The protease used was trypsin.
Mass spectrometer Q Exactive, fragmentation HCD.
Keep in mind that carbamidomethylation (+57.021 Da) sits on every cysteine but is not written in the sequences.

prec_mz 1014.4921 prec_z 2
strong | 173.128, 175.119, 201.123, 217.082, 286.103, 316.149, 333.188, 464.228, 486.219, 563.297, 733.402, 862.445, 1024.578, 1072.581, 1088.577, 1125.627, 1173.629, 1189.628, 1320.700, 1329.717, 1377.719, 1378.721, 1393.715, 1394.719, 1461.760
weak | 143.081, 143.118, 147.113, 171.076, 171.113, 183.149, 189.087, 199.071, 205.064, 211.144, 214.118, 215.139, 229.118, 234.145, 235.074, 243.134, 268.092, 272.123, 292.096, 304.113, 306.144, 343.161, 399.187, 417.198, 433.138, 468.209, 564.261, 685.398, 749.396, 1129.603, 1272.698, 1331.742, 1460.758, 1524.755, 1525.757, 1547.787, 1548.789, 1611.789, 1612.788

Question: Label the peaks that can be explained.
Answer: 1072.581 y10; 1173.629 y11; 173.128 a2; 1378.721 y13+i; 1377.719 y13; 733.402 y7; 333.188 y3; 464.228 y4; 201.123 b2; 217.082 int DT; 316.149 b3; 1320.700 y12; 175.119 y1; 1461.760 y14-CH4SO+i; 286.103 int DTS-H2O; 862.445 y8; 563.297 y5; 486.219 b5-H2O; 1548.789 y15-CH4SO+i; 1460.758 y14-CH4SO; 1547.787 y15-CH4SO; 417.198 b4; 1525.757 y14+i; 1524.755 y14; 211.144 int PL; 1612.788 y15+i; 183.149 int PL-CO; 171.076 int TS-H2O; 215.139 int LE-CO; 189.087 int TS; 243.134 int LE; 235.074 int SM[Oxidation]; 199.071 int DT-H2O; 399.187 b4-H2O; 304.113 int DTS; 1611.789 y15; 143.118 int GL-CO; 306.144 int GFT; 229.118 int ID; 205.064 int M[Oxidation]G; 171.113 int GL; 292.096 int SM[Oxidation]G

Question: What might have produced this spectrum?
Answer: SIDTSM[Oxidation]GFTPLEGLVMGTR (0.99)